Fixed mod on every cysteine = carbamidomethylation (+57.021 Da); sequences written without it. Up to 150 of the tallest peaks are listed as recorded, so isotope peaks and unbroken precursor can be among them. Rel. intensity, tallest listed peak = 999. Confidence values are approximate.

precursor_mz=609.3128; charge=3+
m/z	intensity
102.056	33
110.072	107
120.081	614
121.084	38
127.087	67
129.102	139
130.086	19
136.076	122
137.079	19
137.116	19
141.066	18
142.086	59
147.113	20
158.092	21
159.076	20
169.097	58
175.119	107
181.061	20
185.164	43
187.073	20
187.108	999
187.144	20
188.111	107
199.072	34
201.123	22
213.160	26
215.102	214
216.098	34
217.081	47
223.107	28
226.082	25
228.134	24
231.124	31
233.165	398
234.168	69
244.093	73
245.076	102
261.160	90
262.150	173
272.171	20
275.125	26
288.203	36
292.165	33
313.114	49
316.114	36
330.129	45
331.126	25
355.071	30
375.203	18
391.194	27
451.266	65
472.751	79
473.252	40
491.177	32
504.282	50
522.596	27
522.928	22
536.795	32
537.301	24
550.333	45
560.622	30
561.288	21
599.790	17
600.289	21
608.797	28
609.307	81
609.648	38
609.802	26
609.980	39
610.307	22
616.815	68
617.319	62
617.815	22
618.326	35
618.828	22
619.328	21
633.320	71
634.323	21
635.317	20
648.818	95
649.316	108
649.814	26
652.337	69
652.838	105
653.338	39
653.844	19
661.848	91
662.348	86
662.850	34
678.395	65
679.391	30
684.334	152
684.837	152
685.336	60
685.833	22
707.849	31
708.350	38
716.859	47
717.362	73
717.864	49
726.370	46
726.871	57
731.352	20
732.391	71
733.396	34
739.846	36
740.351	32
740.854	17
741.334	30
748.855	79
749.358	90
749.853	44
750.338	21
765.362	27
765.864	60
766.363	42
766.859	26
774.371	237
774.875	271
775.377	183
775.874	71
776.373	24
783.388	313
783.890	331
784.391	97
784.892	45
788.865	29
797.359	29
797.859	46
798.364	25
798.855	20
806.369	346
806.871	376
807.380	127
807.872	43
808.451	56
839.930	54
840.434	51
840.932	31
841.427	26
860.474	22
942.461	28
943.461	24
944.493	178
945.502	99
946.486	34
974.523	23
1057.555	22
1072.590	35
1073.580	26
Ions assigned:
y1: 175.12
y2: 288.20
y3: 451.27
y4: 550.33
y5: 678.40
y7: 944.49
y7^2+: 472.75
y8: 1072.59
y8^2+: 536.80
y10^2+: 661.85
y11^2+: 726.37
y12^2+: 783.39
y12^3+: 522.60
y13^2+: 839.93
b2: 261.16
b3: 375.20
y1-NH3: 158.09
y10-H2O^2+: 652.84
y11-H2O^2+: 717.36
y12-NH3^2+: 774.88
a2: 233.17
NES-H2O internal: 313.11
NES internal: 331.13
QVYI internal: 504.28
Imm-E: 102.06
Imm-H: 110.07
Imm-F: 120.08
Imm-Y: 136.08
Imm-F iso1: 121.08
Imm-Y iso1: 137.08
a2 iso1: 234.17
y7^2+ iso1: 473.25
y12^3+ iso1: 522.93
y8^2+ iso1: 537.30
y10-H2O^2+ iso1: 653.34
y10-H2O^2+ iso2: 653.84
y10^2+ iso1: 662.35
y10^2+ iso2: 662.85
y11-H2O^2+ iso1: 717.86
y11^2+ iso1: 726.87
y12-NH3^2+ iso1: 775.38
y12-NH3^2+ iso2: 775.87
y12-NH3^2+ iso3: 776.37
y12^2+ iso1: 783.89
y12^2+ iso2: 784.39
y12^2+ iso3: 784.89
y13^2+ iso1: 840.43
y13^2+ iso2: 840.93
y13^2+ iso3: 841.43
y7 iso1: 945.50
Leading candidate: FLNESYKHEQVYIR (prob. 99%)
PTMs: none | Elemental formula: C84H124N22O24 | Precursor error: +0.4 ppm | Matched intensity: 42% | Observed mass: 1824.917 Da | Order not fixed by the main ion series: S5-Y6, H8-E9

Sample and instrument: Material from Homo sapiens was analysed. Digested with trypsin. The technique used to fragment the peptides was HCD.